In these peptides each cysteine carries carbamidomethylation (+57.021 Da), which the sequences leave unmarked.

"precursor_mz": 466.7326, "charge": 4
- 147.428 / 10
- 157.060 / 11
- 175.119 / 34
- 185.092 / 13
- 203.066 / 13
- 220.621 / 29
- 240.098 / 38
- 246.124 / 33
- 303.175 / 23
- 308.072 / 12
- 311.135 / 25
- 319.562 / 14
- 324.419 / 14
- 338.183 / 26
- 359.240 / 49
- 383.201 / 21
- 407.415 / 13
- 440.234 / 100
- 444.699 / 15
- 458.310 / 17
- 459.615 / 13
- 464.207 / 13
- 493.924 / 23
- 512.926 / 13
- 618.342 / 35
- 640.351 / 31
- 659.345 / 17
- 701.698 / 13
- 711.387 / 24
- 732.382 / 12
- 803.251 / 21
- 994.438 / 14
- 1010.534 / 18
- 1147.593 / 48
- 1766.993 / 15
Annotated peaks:
175.12	y1
303.18	y2
440.23	y3
220.62	y3(2+)
640.35	y5
711.39	y6
1010.53	y9
1147.59	y10
383.20	y10(3+)
240.10	b2-H2O
311.14	b3-H2O
185.09	internal PS
338.18	internal SIH
Call: EQAGPSFHGEIASIHQR - highly likely
Molecular formula: C80H122N26O26 | Theoretical neutral mass: 1862.9024 Da | Error: -0.6 ppm | Order not fixed by the main ion series: E1-F7, G9-I11, S13-I14

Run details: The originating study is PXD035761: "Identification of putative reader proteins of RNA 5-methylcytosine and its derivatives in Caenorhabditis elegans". The sample under study is from Caenorhabditis elegans. Whole-worm lysate pulldown with biotinylated modified RNA baits; TCEP reduction, iodoacetamide alkylation, Lys-C/trypsin digestion, C18 desalting; nano RP-LC (50 cm EASY-Spray C18, 4 h gradient) on Q Exactive, DDA top-15 HCD; MaxQuant, iBAQ. Experimental condition: material: whole worm lysate, RNA bait pulldown; time: gravid adult; medium: NGM plates with E. coli HB101. The digest was prepared with trypsin. The mass spectrometer was Q Exactive. Where isotope peaks gave a fragment's charge, it was converted to its singly charged m/z.